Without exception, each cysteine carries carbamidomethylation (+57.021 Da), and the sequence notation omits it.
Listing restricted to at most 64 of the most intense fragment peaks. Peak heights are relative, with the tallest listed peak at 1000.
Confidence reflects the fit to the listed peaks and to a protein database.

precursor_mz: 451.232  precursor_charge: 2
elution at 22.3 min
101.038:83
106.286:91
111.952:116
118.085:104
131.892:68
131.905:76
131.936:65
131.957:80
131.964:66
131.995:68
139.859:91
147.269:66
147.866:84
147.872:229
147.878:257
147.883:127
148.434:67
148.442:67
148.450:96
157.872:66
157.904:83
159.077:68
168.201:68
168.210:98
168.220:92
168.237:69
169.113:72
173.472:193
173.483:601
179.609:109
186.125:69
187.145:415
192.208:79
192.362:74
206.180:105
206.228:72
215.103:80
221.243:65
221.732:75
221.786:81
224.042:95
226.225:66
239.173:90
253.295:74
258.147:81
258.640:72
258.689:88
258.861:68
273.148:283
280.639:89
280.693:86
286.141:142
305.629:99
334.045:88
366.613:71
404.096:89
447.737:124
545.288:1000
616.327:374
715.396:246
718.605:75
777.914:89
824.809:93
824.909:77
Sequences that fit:
1. ADVAPCIR: 90%
Calculated mass: 900.4487 Da
Share of listed intensity explained: 27%
Backbone bonds with an ion: 3 of 7
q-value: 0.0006
Protein match: DNA-binding domain, excisionase family (DVU_3193, Q725M0)
Protein positions: 290-297
Observed mass: 900.449 Da
Identified fragments:
545.29	y4
273.15	y4++
616.33	y5
715.40	y6
286.14	b3
159.08	a2
258.15	a3

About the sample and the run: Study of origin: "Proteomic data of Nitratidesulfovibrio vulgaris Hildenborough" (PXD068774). The sample was taken from Nitratidesulfovibrio vulgaris str. Hildenborough. The proteins had been digested by trypsin. MS/MS on Orbitrap Fusion, fragmentation by HCD.